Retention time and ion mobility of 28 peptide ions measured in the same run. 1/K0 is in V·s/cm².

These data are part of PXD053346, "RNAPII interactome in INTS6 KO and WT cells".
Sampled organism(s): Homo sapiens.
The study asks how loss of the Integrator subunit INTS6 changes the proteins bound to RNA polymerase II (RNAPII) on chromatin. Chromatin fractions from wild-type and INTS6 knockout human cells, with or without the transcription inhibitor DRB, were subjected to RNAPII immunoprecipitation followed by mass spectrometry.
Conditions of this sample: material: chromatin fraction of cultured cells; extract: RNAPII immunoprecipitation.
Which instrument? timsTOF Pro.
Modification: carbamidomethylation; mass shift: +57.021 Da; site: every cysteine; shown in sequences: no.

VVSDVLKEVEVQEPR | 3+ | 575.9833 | 26.5 min | 0.833
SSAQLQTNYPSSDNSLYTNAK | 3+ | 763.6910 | 19.7 min | 0.912
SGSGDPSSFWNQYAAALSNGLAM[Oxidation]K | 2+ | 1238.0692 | 41.9 min | 1.240
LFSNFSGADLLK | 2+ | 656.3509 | 33.6 min | 0.945
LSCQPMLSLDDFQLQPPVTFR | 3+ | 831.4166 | 42.7 min | 0.974
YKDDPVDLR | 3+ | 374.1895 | 14.0 min | 0.717
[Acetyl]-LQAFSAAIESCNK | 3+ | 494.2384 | 26.7 min | 0.786
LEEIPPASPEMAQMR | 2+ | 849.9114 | 25.1 min | 1.039
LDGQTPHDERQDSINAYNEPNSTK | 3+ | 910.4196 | 12.4 min | 0.933
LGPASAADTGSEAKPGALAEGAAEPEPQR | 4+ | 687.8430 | 18.5 min | 0.956
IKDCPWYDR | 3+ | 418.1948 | 16.0 min | 0.728
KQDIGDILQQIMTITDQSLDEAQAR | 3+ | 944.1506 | 42.9 min | 0.992
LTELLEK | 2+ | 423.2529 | 22.3 min | 0.783
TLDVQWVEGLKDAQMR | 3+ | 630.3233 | 32.3 min | 0.912
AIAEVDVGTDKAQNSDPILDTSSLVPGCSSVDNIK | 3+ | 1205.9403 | 32.4 min | 1.145
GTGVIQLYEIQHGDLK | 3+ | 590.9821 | 27.5 min | 0.844
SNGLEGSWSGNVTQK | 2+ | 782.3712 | 19.1 min | 0.983
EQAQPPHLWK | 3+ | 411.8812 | 16.7 min | 0.781
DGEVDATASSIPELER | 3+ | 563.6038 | 25.3 min | 0.845
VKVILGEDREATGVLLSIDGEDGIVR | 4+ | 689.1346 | 32.9 min | 0.864
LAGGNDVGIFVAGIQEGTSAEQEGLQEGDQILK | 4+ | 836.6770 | 42.2 min | 0.998
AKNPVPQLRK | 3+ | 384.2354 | 9.0 min | 0.694
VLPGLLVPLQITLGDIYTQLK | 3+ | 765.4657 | 43.0 min | 1.011
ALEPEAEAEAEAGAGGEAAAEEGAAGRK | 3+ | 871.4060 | 20.9 min | 1.074
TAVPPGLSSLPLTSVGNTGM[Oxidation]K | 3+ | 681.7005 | 32.8 min | 1.010
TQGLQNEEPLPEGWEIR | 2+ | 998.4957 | 30.9 min | 1.148
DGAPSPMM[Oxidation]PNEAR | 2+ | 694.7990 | 13.3 min | 0.939
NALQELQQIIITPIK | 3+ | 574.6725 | 42.8 min | 0.803